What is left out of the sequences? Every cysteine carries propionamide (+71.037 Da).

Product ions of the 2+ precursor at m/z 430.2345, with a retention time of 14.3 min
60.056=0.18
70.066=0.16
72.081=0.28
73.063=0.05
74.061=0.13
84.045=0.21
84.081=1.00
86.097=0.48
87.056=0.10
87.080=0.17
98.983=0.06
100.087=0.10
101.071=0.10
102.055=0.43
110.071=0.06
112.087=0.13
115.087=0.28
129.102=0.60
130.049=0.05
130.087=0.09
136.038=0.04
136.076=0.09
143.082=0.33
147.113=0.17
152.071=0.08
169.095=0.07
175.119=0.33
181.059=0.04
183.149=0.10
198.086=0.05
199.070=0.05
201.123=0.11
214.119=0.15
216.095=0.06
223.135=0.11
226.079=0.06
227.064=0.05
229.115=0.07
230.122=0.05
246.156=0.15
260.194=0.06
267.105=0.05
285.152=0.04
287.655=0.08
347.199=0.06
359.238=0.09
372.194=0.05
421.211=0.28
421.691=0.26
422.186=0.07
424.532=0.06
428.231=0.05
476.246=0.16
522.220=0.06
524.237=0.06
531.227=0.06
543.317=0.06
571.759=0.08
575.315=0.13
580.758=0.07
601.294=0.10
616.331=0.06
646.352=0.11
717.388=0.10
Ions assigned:
y1: 175.119
y2: 246.156
y4: 476.246
y5: 575.315
y6: 646.352
y7: 717.388
b2: 143.082
b3: 214.119
b4: 285.152
a2: 115.087
imm V: 72.081
imm T: 74.061
imm E-18: 84.045
imm E: 102.055
imm R-17: 112.087
Leading candidate: AAAAVETAR, 0.99
Mods: none
Formula: C35H62N12O13
Calculated monoisotopic mass: 858.4559 Da
Bond coverage: 6 of 8

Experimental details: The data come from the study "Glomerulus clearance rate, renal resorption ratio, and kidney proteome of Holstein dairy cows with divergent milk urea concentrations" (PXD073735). The biological source of the sample is Bos taurus. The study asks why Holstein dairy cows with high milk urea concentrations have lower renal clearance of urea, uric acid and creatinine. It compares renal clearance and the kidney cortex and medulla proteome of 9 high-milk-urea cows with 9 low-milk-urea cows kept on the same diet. Sample conditions: strain: German Holstein; material: kidney cortex and medulla; medium: total mixed ration, 15% crude protein. Proteolytic enzyme: trypsin. Instrument: Q Exactive HF.